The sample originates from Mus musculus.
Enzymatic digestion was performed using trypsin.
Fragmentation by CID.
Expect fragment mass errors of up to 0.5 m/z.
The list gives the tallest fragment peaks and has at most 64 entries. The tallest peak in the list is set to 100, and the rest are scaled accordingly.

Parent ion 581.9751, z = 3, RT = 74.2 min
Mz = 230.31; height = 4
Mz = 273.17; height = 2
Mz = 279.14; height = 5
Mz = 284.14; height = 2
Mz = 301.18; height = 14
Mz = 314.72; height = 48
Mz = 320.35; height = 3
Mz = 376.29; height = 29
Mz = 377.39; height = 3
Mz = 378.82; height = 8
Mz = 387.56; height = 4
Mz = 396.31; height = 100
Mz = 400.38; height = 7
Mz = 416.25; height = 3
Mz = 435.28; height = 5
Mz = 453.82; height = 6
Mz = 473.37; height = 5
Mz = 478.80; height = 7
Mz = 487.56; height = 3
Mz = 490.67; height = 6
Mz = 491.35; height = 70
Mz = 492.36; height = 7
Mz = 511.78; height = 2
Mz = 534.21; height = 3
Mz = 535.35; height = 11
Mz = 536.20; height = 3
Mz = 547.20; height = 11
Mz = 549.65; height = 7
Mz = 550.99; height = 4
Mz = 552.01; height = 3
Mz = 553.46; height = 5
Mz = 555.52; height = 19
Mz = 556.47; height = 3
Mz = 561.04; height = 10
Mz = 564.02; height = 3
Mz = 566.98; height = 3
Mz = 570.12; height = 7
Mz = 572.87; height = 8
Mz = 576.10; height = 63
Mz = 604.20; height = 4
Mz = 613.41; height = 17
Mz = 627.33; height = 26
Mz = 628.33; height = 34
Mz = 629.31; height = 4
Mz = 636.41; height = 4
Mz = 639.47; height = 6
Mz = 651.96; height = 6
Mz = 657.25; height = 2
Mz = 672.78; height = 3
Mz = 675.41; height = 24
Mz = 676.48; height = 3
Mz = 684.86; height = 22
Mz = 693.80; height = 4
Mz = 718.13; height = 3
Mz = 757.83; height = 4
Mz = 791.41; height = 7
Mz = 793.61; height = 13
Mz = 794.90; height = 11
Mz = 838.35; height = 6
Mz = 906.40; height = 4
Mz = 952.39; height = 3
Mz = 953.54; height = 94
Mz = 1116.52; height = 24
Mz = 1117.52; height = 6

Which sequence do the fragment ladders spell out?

From precursor m/z 581.9751 and charge 3+, the neutral mass comes to 1742.903 Da.

y series read C-terminus first; origin at water plus a proton (19.018):
y1 376.29: +357.27 = K(+229.16)
y2 491.35: +115.06 = D
y3 628.33: +136.98 = H
y4 791.41: +163.08 = Y
y5 906.40: +114.99 = D
MH+ minus the last y ion: 837.51 = a gap, left open

Here is the b series, read from the N-terminus and starting from a proton (1.007):
b2 400.38: +399.37 = maybe A + V, or G + L/I, after taking off the terminal +229.16; order not shown
b4 675.41: +275.03 = maybe C(+57.02) + D, or F + Q, or M(+15.99) + Q; order not shown
b6 953.54: +278.13 = maybe D + Y, or F + M, or M + M(+15.99); order not shown
b7 1116.52: +162.98 = Y
From the final b ion to the full peptide (MH+, water subtracted): 609.38 = a gap, left open

From b 675.41, y 906.40 and the neutral mass: 163.11 = Y

These singly charged ions give only part of the sequence: [399.37 Da][275.03 Da]YDYHDK(+229.16).

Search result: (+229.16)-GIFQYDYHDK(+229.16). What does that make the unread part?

- (+229.16)-GI: calculated 399.268, observed 399.37
- FQ: calculated 275.127, observed 275.03
The peptide's calculated mass is 1742.903 Da.

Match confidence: very high
Fragment ions: 376.29 -> y1; 491.35 -> y2; 628.33 -> y3; 314.72 -> y3(2+); 791.41 -> y4; 396.31 -> y4(2+); 906.40 -> y5; 453.82 -> y5(2+); 535.35 -> y6(2+); 672.78 -> y8(2+); 400.38 -> b2; 675.41 -> b4; 953.54 -> b6; 1116.52 -> b7; 627.33 -> b8(2+); 684.86 -> b9(2+); 473.37 -> y2-18; 576.10 -> prec-18(3+); 377.39 -> y1+i; 492.36 -> y2+i; 629.31 -> y3+i; 676.48 -> b4+i; 1117.52 -> b7+i